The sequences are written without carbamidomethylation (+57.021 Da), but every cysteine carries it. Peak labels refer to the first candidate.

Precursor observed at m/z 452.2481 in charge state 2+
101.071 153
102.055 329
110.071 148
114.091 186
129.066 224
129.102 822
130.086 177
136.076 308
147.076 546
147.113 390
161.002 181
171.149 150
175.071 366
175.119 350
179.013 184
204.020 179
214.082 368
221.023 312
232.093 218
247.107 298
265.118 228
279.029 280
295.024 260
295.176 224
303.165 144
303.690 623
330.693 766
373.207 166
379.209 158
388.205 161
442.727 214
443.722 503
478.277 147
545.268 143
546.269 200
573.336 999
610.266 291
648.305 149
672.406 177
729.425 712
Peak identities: {"573.336": "y5", "129.102": "y1-H2O", "729.425": "y7", "147.076": "a2", "147.113": "y1", "214.082": "b3-H2O", "175.071": "b2", "232.093": "b3", "130.086": "y1-NH3", "672.406": "y6", "101.071": "imm Q"}
Proposed peptide: SSGVAQQVK
Confidence in the match: 98%
Modifications: none
Theoretical neutral mass: 902.4821 Da
Matched intensity: 40%
Bonds covered: 4 of 8
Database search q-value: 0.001
Neutral mass: 902.482 Da
Cleavage: one end was not made by the enzyme
Residues the ladder does not order: A5-V8

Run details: Protease: trypsin. Instrument = Orbitrap Exploris 480; fragmentation = HCD.